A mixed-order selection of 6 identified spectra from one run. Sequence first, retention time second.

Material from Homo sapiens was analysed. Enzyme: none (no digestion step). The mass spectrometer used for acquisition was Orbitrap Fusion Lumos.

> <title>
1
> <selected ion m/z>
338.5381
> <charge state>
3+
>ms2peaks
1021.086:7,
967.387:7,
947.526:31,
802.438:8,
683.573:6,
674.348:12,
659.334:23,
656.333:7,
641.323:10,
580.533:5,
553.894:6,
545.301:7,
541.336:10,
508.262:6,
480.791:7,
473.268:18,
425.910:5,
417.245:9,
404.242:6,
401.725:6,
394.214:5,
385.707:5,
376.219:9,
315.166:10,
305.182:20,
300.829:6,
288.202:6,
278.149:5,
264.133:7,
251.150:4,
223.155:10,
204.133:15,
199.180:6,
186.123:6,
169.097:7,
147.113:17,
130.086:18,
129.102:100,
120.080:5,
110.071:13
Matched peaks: {"y_1 +K": 147.113, "y_2 +G": 204.133, "y_3 +T": 305.182, "y_4 +A": 376.219, "y_5 +P": 473.268, "y_7 +GE": 659.334, "y_8²⁺ +K": 394.214, "b_5": 541.336, "y_1-H2O": 129.102, "y_1-NH3": 130.086, "y_2-H2O": 186.123, "y_7-H2O": 641.323, "y_8-NH3²⁺": 385.707, "a_2": 199.180, "KGE internal": 315.166}
Candidate peptides:
1) ILKGEPATGK	99%
Eluted at 26.4 min

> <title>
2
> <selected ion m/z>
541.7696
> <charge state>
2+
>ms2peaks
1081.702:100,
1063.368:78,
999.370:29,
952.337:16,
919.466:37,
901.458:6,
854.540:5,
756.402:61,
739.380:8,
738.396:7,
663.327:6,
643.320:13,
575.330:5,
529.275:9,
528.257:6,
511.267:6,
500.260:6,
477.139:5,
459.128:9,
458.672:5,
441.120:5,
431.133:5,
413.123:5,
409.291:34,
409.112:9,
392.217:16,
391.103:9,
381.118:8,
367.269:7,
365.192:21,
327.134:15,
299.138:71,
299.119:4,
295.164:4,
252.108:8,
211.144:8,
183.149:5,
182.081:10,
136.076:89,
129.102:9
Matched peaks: {"y_1 +Y": 182.081, "y_2 +L": 295.164, "y_3 +P": 392.217, "y_4 +H": 529.275, "y_5 +N": 643.320, "y_6 +I": 756.402, "y_7 +Y": 919.466, "b_2 +YY": 327.134, "b_7": 901.458, "y_4-H2O": 511.267, "y_6-NH3": 739.380, "a_2": 299.138, "PL-CO internal": 183.149, "PL internal": 211.144, "NH internal": 252.108, "INH internal": 365.192, "YINH internal": 528.257, "immonium Y": 136.076}
Candidate peptides:
1) YYINHPLY	99%
Eluted at 58.2 min

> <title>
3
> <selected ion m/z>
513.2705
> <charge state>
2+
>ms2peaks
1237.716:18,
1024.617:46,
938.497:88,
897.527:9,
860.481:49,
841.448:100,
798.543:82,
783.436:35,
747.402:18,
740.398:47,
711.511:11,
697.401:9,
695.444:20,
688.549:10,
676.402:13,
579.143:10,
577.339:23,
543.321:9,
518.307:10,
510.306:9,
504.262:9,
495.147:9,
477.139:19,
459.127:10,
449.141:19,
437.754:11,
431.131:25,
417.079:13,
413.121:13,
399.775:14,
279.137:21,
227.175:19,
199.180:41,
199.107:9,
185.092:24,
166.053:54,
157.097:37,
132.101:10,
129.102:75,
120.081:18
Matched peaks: {"y_1 +M[Oxidation]": 166.053, "y_2 +L": 279.137, "y_5 +KGL": 577.339, "y_6 +Y": 740.398, "y_7 +T": 841.448, "y_8 +P": 938.497, "b_2 +SP": 185.092, "b_7": 747.402, "b_8 +L": 860.481, "y_6-CH4SO": 676.402, "a_2": 157.097, "prec-H2O²⁺": 504.262, "PT internal": 199.107, "LL-CO internal": 199.180, "LL internal": 227.175}
Candidate peptides:
1) SPTYKGLLM[Oxidation]	99%
Eluted at 52.8 min

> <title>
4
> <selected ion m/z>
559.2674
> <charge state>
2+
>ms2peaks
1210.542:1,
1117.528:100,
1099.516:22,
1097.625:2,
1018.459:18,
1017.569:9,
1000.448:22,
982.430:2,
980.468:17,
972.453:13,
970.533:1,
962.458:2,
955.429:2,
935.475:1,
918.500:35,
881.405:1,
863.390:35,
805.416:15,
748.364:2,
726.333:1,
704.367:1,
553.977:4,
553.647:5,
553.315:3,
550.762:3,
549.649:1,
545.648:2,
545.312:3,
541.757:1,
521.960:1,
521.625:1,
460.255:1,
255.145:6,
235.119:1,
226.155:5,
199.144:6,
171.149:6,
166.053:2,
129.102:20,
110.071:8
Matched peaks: {"y_2 +HV": 255.145, "y_8": 980.468, "b_2 +HP": 235.119, "b_6": 748.364, "b_7 +D": 863.390, "b_8 +H": 1000.448, "y_8-H2O": 962.458, "b_8-H2O": 982.430, "a_8": 972.453, "prec": 1117.528, "PRGWND internal": 726.333, "immonium H": 110.071}
Candidate peptides:
1) HPRGWNDHV	99%
Eluted at 27.2 min

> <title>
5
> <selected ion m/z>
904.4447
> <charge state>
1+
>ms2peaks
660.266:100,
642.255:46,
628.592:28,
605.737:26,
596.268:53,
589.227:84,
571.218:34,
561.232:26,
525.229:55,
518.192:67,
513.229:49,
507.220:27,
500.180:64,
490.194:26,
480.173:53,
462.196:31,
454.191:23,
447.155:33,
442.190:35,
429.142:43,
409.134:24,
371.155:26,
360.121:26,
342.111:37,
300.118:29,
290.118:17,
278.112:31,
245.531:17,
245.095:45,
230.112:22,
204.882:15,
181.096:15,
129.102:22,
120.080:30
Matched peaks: {"b_2 +M[Oxidation]P": 245.095, "b_3 +D": 360.121, "b_4 +S": 447.155, "b_5 +A": 518.192, "b_6 +A": 589.227, "b_7 +A": 660.266, "b_2-CH4SO": 181.096, "b_4-H2O": 429.142, "b_5-CH4SO": 454.191, "b_5-H2O": 500.180, "b_6-CH4SO": 525.229, "b_6-H2O": 571.218, "b_7-CH4SO": 596.268, "b_7-H2O": 642.255, "a_5": 490.194, "a_6": 561.232, "SAA internal": 230.112, "PDS internal": 300.118, "PDSA internal": 371.155, "PDSAA internal": 442.190, "PDSAAA internal": 513.229}
Candidate peptides:
1) M[Oxidation]PDSAAALL	99%
Eluted at 69.9 min

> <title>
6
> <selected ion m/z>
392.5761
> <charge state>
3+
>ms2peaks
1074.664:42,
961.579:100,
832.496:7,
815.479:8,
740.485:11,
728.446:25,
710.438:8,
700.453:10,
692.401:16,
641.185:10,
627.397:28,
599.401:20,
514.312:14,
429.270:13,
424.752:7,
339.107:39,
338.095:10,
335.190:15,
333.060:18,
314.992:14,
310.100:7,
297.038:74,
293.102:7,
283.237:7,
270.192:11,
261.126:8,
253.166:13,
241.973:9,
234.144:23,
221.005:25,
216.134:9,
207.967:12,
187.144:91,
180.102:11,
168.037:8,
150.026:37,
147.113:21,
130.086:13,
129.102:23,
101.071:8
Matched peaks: {"y_1 +K": 147.113, "y_2 +S": 234.144, "y_3 +T": 335.190, "y_6 +PFI": 692.401, "y_7²⁺ +R": 424.752, "y_8 +L": 961.579, "y_9 +L": 1074.664, "b_6": 728.446, "y_1-H2O": 129.102, "y_1-NH3": 130.086, "y_2-H2O": 216.134, "b_6-H2O": 710.438, "a_2": 187.144, "a_6": 700.453, "LR internal": 270.192, "LRPF internal": 514.312}
Candidate peptides:
1) TLLRPFITSK	99%
Eluted at 54.1 min